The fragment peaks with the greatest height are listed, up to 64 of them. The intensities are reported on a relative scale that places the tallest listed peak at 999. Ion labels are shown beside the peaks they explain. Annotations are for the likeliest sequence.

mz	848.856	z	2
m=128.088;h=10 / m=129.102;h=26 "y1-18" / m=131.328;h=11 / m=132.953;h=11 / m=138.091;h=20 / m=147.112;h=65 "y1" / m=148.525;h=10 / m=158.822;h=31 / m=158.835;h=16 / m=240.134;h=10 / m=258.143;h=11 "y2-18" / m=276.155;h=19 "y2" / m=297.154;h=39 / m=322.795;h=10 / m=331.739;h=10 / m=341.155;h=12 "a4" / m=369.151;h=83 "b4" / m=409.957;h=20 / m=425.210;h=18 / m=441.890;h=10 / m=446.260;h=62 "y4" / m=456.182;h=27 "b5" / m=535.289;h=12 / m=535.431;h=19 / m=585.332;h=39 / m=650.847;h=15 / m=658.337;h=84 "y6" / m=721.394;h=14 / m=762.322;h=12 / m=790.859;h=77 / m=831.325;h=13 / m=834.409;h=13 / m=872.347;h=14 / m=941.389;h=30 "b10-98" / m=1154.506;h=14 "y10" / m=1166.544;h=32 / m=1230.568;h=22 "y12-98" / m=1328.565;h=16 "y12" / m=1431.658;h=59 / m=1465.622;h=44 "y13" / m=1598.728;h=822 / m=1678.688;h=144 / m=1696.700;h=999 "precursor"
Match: SSGHSSSELS(+79.97)PDAVEK
Assignment confidence: 0.80
Close rivals: SSGHSSS(+79.97)ELSPDAVEK (confidence 0.10)
Localization is not certain.
Source protein: Serine/arginine repetitive matrix protein 2 (SRRM2, Q9UQ35)

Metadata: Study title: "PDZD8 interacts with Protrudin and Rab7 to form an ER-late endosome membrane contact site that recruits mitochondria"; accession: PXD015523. Species: Homo sapiens. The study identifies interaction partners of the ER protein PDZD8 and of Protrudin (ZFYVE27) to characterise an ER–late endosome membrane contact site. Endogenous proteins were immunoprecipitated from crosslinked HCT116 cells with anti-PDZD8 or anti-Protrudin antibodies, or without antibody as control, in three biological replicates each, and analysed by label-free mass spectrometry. Conditions of this sample: strain: HCT116; material: cells; treatment: DSP crosslinking; extract: immunoprecipitation, on-bead tryptic digest. Proteins were proteolysed with trypsin. Acquisition instrument: Q Exactive Plus. Fragments with a clear isotope pattern were recalculated as singly charged ions.